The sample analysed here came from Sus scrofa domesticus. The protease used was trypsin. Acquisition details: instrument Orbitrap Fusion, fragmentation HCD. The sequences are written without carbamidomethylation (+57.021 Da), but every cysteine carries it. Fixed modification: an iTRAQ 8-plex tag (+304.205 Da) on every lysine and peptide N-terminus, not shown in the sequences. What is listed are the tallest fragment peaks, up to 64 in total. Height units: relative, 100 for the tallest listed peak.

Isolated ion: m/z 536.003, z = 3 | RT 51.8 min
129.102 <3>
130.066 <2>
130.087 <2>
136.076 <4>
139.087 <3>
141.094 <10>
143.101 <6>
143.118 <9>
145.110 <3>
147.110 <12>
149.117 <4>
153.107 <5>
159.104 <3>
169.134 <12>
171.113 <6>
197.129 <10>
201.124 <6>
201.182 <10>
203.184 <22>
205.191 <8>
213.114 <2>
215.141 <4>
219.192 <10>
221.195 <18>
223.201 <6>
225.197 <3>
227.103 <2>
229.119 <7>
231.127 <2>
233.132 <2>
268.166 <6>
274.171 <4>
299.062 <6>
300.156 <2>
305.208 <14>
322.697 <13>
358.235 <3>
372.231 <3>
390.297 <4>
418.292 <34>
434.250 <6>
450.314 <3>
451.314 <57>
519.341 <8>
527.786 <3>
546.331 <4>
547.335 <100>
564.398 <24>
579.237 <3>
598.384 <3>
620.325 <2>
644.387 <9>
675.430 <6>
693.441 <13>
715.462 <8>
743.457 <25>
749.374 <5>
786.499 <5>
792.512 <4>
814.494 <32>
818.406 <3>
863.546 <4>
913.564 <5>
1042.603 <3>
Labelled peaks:
* 451.31 = y1 +K
* 564.40 = y2 +L
* 693.44 = y3 +E
* 792.51 = y4 +V
* 863.55 = y5 +A
* 418.29 = b1 +L
* 547.34 = b2 +E
* 644.39 = b3 +P
* 743.46 = b4 +V
* 814.49 = b5 +A
* 913.56 = b6 +V
* 1042.60 = b7 +E
* 675.43 = y3-H2O
* 390.30 = a1
* 519.34 = a2
* 715.46 = a4
* 786.50 = a5
* 143.12 = int. VA-CO
* 169.13 = int. PV-CO
* 171.11 = int. VA
* 197.13 = int. PV
* 201.12 = int. VE-CO
* 227.10 = int. EP
* 229.12 = int. VE
* 268.17 = int. PVA
* 300.16 = int. AVE
Top candidate: LEPVAVELK - confident, 99%
Formula: C60[13C]14H128N16[15N]2O20
Monoisotopic mass: 1604.9963 Da
Bond coverage: 8 of 8
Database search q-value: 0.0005
Order not fixed by the main ion series: none